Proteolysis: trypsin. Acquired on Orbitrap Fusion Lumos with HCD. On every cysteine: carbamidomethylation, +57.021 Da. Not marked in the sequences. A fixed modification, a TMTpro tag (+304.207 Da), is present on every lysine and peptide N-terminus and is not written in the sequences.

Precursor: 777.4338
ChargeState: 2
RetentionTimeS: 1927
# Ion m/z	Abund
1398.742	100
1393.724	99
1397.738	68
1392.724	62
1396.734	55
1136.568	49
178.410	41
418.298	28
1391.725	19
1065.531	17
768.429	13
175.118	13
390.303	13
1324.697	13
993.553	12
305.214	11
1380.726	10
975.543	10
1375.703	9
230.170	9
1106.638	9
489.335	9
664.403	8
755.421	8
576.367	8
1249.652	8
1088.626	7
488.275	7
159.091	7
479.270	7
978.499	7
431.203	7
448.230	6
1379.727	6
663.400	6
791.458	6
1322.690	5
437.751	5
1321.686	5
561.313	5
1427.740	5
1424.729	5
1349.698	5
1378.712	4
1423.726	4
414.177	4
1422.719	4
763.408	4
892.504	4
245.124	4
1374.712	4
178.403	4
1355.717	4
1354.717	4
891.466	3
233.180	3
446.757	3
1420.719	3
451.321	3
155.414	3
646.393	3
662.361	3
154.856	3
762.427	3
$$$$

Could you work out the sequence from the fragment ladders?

At charge 2+, a precursor m/z of 777.4338 gives a neutral mass of 1552.853 Da.

In the y series, reading runs from the C-terminus and begins at water plus a proton (19.018):
y1 175.118: +156.100 = R
y3 448.230: +273.112 = tentatively C(+57.02) + L/I, or S + W, order unknown
y4 561.313: +113.083 = L/I
y5 662.361: +101.048 = T
y6 763.408: +101.047 = T
y7 891.466: +128.058 = Q
y8 978.499: +87.033 = S
y9 1065.531: +87.032 = S
y10 1136.568: +71.037 = A
From the last y ion to the intact peptide (MH+): 417.29 = L/I with the terminal +304.21

b ions in order from the N-terminus, measured from a proton (1.007):
b1 418.298: +417.291 = L/I with the terminal +304.21
b2 489.335: +71.037 = A
b3 576.367: +87.032 = S
b4 663.400: +87.033 = S
b5 791.458: +128.058 = Q
b6 892.504: +101.046 = T
b7 993.553: +101.049 = T
b8 1106.638: +113.085 = L/I
From the last b ion to the whole peptide (MH+ - H2O): 429.21 = an unresolved gap

Reading, N- to C-terminus: LASSQTTL[273.112]R (unresolved stretches are given as masses). Mass does not tell L from I, so L stands for either.

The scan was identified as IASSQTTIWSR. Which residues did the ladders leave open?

273.112: WS, 273.111 by calculation
Its calculated mass is 1552.853 Da, and the precursor gives 1552.853.

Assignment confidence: firm
Annotation: [(159.091, "imm. W"), (175.118, "y1"), (245.124, "y2-NH3"), (305.214, "whole tag"), (390.303, "a1"), (418.298, "b1"), (431.203, "y3-NH3"), (448.230, "y3"), (489.335, "b2"), (561.313, "y4"), (576.367, "b3"), (662.361, "y5"), (663.400, "b4"), (763.408, "y6"), (768.429, "parent-H2O++"), (791.458, "b5"), (891.466, "y7"), (892.504, "b6"), (975.543, "b7-H2O"), (978.499, "y8"), (993.553, "b7"), (1065.531, "y9"), (1088.626, "b8-H2O"), (1106.638, "b8"), (1136.568, "y10")]